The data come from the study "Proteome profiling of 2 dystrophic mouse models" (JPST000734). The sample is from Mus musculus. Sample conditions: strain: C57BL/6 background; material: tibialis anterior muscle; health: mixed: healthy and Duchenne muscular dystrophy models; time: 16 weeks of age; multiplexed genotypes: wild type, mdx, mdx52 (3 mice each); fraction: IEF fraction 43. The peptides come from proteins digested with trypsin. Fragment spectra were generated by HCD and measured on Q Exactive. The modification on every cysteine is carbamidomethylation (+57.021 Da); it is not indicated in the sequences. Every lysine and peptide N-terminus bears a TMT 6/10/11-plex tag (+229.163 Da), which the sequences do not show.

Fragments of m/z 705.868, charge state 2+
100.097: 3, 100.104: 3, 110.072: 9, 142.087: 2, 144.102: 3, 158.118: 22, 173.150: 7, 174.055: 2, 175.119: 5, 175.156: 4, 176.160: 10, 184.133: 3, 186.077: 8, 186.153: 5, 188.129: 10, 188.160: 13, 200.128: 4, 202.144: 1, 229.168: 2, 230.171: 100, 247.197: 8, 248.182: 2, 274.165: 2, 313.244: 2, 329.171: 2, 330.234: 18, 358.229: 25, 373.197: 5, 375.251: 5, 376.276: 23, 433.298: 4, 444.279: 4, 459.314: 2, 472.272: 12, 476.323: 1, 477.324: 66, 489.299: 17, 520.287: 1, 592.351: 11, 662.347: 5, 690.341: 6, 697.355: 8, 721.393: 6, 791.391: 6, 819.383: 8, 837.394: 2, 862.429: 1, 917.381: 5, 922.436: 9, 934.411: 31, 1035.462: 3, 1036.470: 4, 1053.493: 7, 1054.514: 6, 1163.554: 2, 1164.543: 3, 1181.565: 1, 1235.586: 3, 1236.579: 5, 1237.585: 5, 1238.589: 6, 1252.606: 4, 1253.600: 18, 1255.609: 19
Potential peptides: {"QNW(diox)EDTK": 0.90}
Modifications: dioxidation on W3
Formula: C55[13C]8H97N13[15N]2O21
Share of listed intensity explained: 58%
Backbone bonds with an ion: 6 of 6
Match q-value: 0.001
Stretches of unproven order: none
Marked peaks: cleaved tag at 230.171 | a1 at 330.234 | b1 at 358.229 | y1 at 376.276 | a2 at 444.279 | y2-18 at 459.314 | b2 at 472.272 | y2 at 477.324 | y3 at 592.351 | a3 at 662.347 | b3 at 690.341 | precursor-17^2 at 697.355 | y4 at 721.393 | a4 at 791.391 | b4 at 819.383 | b5-17 at 917.381 | y5-17 at 922.436 | b5 at 934.411 | b6 at 1035.462 | y6-17 at 1036.470